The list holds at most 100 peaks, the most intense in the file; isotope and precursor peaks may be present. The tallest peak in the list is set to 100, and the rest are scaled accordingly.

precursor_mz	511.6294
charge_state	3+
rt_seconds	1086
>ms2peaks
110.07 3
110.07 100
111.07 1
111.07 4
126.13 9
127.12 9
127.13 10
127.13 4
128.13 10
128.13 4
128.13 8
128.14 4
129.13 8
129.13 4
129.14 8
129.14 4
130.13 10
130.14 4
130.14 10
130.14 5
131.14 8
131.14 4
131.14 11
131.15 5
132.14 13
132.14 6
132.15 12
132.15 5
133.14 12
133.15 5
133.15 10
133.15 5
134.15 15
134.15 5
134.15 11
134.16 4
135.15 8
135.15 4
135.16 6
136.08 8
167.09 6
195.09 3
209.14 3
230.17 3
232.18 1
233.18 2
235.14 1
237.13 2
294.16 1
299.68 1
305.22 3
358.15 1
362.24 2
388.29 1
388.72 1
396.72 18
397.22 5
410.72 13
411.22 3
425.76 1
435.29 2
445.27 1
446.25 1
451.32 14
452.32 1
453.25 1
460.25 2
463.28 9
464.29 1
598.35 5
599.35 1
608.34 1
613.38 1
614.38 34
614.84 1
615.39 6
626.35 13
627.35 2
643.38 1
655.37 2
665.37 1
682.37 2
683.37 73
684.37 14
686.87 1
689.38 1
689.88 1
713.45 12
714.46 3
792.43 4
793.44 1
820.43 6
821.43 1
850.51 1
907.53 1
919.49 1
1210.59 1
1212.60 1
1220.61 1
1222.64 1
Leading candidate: (tmtpro)-GTYGHVYK(tmtpro) (confidence 0.99)
Mods: a TMTpro tag on the N-terminus and a TMTpro tag on K8
Calculated mass: 1531.8644 Da
Mass error: +1.3 ppm
Matched intensity: 92%
Backbone bonds with an ion: 7 of 7
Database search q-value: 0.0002
Stretches of unproven order: none
Peak identities: 110.07 = H immonium, 111.07 = H immonium 13C, 126.13 = tag reporter, 127.12 = tag reporter, 127.13 = tag reporter, 127.13 = tag reporter, 128.13 = tag reporter, 128.13 = tag reporter, 128.13 = tag reporter, 128.14 = tag reporter, 129.13 = tag reporter, 129.13 = tag reporter, 129.14 = tag reporter, 129.14 = tag reporter, 130.13 = tag reporter, 130.14 = tag reporter, 130.14 = tag reporter, 130.14 = tag reporter, 131.14 = tag reporter, 131.14 = tag reporter, 131.14 = tag reporter, 131.15 = tag reporter, 132.14 = tag reporter, 132.14 = tag reporter, 132.15 = tag reporter, 132.15 = tag reporter, 133.14 = tag reporter, 133.15 = tag reporter, 133.15 = tag reporter, 133.15 = tag reporter, 134.15 = tag reporter, 134.15 = tag reporter, 134.15 = tag reporter, 134.16 = tag reporter, 135.15 = tag reporter, 135.15 = tag reporter, 135.16 = tag reporter, 136.08 = Y immonium, 167.09 = internal GH-CO, 195.09 = internal GH, 209.14 = internal HV-CO, 237.13 = internal HV, 294.16 = internal GHV, 305.22 = cleaved tag, 358.15 = internal YGH, 362.24 = b1, 410.72 = b5++, 411.22 = b5++ 13C, 425.76 = y4++, 435.29 = a2, 445.27 = b2-H2O, 451.32 = y1, 452.32 = y1 13C, 460.25 = b6++, 463.28 = b2, 464.29 = b2 13C, 598.35 = a3, 599.35 = a3 13C, 608.34 = b3-H2O, 614.38 = y2, 615.39 = y2 13C, 626.35 = b3, 627.35 = b3 13C, 655.37 = a4, 683.37 = b4, 684.37 = b4 13C, 713.45 = y3, 714.46 = y3 13C, 792.43 = a5, 793.44 = a5 13C, 820.43 = b5, 821.43 = b5 13C, 850.51 = y4, 907.53 = y5, 919.49 = b6

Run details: Sample: Homo sapiens. The sample: material: cells. The proteins had been digested by trypsin. Fragmentation | HCD.